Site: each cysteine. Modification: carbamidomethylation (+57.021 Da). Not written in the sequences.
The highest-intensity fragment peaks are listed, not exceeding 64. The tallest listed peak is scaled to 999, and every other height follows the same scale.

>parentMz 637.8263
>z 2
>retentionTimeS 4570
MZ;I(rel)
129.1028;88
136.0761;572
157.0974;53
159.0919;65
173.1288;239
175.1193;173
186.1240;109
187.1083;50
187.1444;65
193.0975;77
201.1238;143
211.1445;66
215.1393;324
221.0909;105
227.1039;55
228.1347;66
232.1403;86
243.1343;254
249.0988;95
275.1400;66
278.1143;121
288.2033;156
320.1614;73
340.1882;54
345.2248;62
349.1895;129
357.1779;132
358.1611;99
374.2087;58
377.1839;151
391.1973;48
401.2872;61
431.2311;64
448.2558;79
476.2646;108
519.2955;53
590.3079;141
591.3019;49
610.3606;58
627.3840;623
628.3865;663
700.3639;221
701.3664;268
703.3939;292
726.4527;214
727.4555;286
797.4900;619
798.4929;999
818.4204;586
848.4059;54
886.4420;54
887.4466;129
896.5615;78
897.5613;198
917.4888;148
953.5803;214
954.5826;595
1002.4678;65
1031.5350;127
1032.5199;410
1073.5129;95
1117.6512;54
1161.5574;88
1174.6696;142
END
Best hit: LEN[Deamidated]VDLNMLGR - 0.99
PTMs: deamidation on N3; Chemical formula: C53H91N15O19S; Calculated monoisotopic mass: 1273.6336 Da; Precursor mass error: +3.5 ppm; Bonds covered: 10 of 10; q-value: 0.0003
Identified fragments:
175.1193 y1
215.1393 a2
232.1403 y2
243.1343 b2
345.2248 y3
358.1611 b3
476.2646 y4
590.3079 y5
703.3939 y6
818.4204 y7
917.4888 y8
1032.5199 y9
1161.5574 y10

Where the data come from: The sample was prepared from Moorella thermoacetica ATCC 39073. The digesting enzyme was trypsin. The spectra come from Orbitrap Fusion Lumos, and fragmentation was by HCD.